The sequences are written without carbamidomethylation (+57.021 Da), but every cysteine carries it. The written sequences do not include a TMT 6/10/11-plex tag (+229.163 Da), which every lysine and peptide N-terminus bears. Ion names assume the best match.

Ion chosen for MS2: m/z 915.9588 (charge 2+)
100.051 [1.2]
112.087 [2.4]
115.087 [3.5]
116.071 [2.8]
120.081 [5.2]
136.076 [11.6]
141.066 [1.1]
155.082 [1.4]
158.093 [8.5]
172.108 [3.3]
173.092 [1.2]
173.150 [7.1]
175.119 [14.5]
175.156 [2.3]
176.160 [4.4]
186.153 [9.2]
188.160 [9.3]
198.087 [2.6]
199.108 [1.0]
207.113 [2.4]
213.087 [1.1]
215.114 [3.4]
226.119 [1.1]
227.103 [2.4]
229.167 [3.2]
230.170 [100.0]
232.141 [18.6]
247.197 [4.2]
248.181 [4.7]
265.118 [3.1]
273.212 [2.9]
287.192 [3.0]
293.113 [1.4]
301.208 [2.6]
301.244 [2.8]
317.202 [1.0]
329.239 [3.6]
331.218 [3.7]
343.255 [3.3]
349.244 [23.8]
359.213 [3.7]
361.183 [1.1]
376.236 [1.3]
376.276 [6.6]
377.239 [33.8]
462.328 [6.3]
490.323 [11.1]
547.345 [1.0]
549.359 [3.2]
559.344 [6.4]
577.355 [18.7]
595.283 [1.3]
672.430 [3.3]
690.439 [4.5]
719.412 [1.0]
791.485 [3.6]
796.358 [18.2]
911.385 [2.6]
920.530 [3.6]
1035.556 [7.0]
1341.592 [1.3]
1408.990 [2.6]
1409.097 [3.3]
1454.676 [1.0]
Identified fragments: 175.119 y1+ +R, 232.141 y2+ +G, 361.183 y3+ +E, 595.283 y5+ +AY, 796.358 y8+ +GGS, 911.385 y9+ +D, 1341.592 y13+, 1454.676 y14+ +L, 377.239 b1+ +F, 490.323 b2+ +L, 577.355 b3+ +S, 690.439 b4+ +L, 791.485 b5+ +T, 920.530 b6+ +E, 1035.556 b7+ +D, 158.093 y1-NH3+, 215.114 y2-NH3+, 559.344 b3-H2O+, 672.430 b4-H2O+, 349.244 a1+, 462.328 a2+, 549.359 a3+, 265.118 internal YE-CO, 293.113 internal YE, 112.087 imm. R-NH3, 120.081 imm. F, 136.076 imm. Y, 230.170 intact tag
Best candidate: FLSLTEDGGSAYEGR (almost certain)
Mods: only the fixed ones; Molecular formula: C77[13C]4H124N19[15N]O28; Monoisotopic mass: 1829.8998 Da; Precursor mass error: +1.7 ppm; Matched intensity: 74%; Backbone bonds with an ion: 11 of 14; Measured neutral mass: 1829.903 Da; Residues whose order the peaks leave open: G8-S10, A11-Y12

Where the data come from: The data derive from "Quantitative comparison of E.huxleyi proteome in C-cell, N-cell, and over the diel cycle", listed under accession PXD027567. Organism: Emiliania huxleyi. Proteins were subjected to digestion with trypsin. Fragmentation by HCD; spectra measured on Q Exactive HF.